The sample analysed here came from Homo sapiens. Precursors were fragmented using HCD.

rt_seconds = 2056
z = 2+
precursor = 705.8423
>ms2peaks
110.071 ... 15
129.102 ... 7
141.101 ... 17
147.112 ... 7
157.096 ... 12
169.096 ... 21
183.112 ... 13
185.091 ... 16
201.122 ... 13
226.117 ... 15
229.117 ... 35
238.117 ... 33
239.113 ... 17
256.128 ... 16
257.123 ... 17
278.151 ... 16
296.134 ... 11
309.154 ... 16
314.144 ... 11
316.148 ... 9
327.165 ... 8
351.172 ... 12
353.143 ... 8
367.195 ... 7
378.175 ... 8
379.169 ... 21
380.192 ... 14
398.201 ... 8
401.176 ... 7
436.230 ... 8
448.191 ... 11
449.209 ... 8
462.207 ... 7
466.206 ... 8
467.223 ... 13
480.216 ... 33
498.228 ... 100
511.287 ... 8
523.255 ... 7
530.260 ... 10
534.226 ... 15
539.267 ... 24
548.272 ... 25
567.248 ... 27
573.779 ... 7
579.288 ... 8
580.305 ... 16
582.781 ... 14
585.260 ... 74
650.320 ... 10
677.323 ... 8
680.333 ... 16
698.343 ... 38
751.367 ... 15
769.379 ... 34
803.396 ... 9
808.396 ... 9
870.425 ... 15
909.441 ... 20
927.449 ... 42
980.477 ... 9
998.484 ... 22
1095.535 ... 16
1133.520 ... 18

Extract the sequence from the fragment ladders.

The precursor ion at m/z 705.8423 carries charge 2+, so its neutral mass is 1409.670 Da.

The y ions, taken from the C-terminus, build up from water plus a proton (19.018):
y2 257.123: +238.105 = a gap that could be H + T
y3 314.144: +57.021 = G
y4 401.176: +87.032 = S
y5 498.228: +97.052 = P
y6 585.260: +87.032 = S
y7 698.343: +113.083 = L/I
y8 769.379: +71.036 = A
y9 870.425: +101.046 = T
y10 927.449: +57.024 = G
y11 998.484: +71.035 = A
y12 1095.535: +97.051 = P
Beyond the last y ion, up to the whole peptide (MH+): 315.14 = an open gap

b fragments, read from the N-terminus, starting with one proton (1.007):
b2 229.117: +228.110 = a gap that could be D + L/I, or E + V, or M + P
b3 316.148: +87.031 = S

These singly charged ions give only part of the sequence: <gap 228.110>SPAGTALSPSG<gap 238.105>. L is written for L/I.

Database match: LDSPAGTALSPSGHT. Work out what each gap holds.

Gap 228.110 -> LD (228.111)
Gap 238.105 -> HT (238.107)
Its calculated mass is 1409.679 Da, and the precursor gives 1409.670.

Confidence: very strong
Interpreted peaks: 110.071 H immonium; 141.101 internal PA-28; 157.096 internal SP-28; 169.096 internal PA; 185.091 internal SP; 201.122 a2; 226.117 internal PAG; 229.117 b2; 238.117 internal SPA-18; 239.113 y2-18; 256.128 internal SPA; 257.123 y2; 296.134 y3-18; 314.144 y3; 316.148 b3; 327.165 internal PAGT; 379.169 internal PSGH; 398.201 internal PAGTA; 401.176 y4; 480.216 y5-18; 498.228 y5; 511.287 internal PAGTAL; 539.267 y12-18^2+; 548.272 y12^2+; 567.248 y6-18; 582.781 y13-18^2+; 585.260 y6; 680.333 y7-18; 698.343 y7; 751.367 y8-18; 769.379 y8; 870.425 y9; 909.441 y10-18; 927.449 y10; 980.477 y11-18; 998.484 y11; 1095.535 y12